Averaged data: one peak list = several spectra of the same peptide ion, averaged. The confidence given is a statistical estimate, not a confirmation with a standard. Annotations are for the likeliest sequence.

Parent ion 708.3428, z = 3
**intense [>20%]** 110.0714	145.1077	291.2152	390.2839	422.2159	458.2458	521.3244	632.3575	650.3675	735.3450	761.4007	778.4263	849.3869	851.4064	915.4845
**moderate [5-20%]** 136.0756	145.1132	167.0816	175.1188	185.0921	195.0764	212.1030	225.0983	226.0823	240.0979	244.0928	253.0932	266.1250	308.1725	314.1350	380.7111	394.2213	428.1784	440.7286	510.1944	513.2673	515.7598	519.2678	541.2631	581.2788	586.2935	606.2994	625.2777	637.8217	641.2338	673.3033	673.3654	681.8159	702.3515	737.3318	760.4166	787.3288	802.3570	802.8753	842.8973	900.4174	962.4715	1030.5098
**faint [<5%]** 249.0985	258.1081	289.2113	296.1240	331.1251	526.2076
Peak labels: 291.22 = y1 +K[+144.1021]; 390.28 = y2 +V; 521.32 = y3 +M; 650.37 = y4 +E; 778.43 = y5 +Q; 915.48 = y6 +H; 458.25 = y6++; 1030.51 = y7 +D; 515.76 = y7++; 581.28 = y8++ +M; 637.82 = y9++ +I; 802.88 = y12++ +SEN; 851.41 = y13++ +P; 308.17 = b1 +[+144.1021]-Y; 422.22 = b2 +N; 519.27 = b3 +P; 606.30 = b4 +S; 735.35 = b5 +E; 849.39 = b6 +N; 962.47 = b7 +I; 673.30 = b10++ +MDH; 737.33 = b11++ +Q; 632.36 = y4-H2O; 760.42 = y5-H2O; 761.40 = y5-NH3; 380.71 = y5-H2O++; 842.90 = y13-NH3++; 394.22 = a2; 167.08 = internal PS-H2O; 185.09 = internal PS; 212.10 = internal NP; 225.10 = internal DH-CO; 226.08 = internal EN-H2O; 240.10 = internal QE-H2O; 244.09 = internal EN; 253.09 = internal DH; 258.11 = internal QE; 266.13 = internal HQ; 296.12 = internal PSE-H2O; 314.14 = internal PSE; 331.13 = internal SEN; 428.18 = internal NPSE; 510.19 = internal DHQE; 526.21 = internal HQEM; 541.26 = internal PSENI; 110.07 = Imm-H; 136.08 = Imm-Y; 145.11 = intact tag
Rank 1: [+144.1021]-YNPSENIMDHQEMVK[+144.1021]
Posterior probability: 0.99
Monoisotopic mass: 2122.0067 Da
Explained intensity: 87%
From protein: Surface protein P113 (P113, Q8ILP3)
Residues: 487-501
Species: Plasmodium falciparum

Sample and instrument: The sample was taken from Plasmodium falciparum. Ions fragmented via HCD.